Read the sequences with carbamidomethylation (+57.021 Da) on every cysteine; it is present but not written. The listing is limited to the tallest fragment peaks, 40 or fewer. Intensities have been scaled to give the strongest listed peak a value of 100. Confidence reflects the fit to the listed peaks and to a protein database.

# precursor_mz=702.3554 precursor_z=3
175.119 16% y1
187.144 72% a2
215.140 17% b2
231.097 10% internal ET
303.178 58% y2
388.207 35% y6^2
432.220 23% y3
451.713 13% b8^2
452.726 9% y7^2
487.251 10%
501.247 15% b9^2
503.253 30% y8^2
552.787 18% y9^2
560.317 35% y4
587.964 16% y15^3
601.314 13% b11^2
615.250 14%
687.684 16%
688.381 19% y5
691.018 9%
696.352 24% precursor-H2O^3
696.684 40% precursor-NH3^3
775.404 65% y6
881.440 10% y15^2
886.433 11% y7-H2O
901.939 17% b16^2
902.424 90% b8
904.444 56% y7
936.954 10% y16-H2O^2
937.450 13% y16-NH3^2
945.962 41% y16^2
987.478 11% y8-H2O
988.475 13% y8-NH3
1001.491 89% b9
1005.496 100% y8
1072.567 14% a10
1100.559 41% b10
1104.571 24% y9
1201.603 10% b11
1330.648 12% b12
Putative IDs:
#1 TIETRN(+0.98)GEVVTESQKEQR	good, 90%
Modified residues: deamidation on N6
Error: +2.2 ppm
Matched intensity: 96%
Backbone bonds with an ion: 12 of 17
Observed mass: 2104.044 Da
Order not fixed by the main ion series: T1-I2, T4-E8

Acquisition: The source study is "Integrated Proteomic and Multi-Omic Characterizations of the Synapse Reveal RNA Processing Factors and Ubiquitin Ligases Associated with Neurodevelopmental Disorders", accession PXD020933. Species in the dataset: Homo sapiens and Mus musculus. Conditions of this sample: strain: hiPSC-derived induced neurons; material: induced neurons; time: 3 weeks; extract: postsynaptic density fraction. Proteolysis: trypsin. The peptide ions were fragmented by HCD; the mass spectrometer was Q Exactive.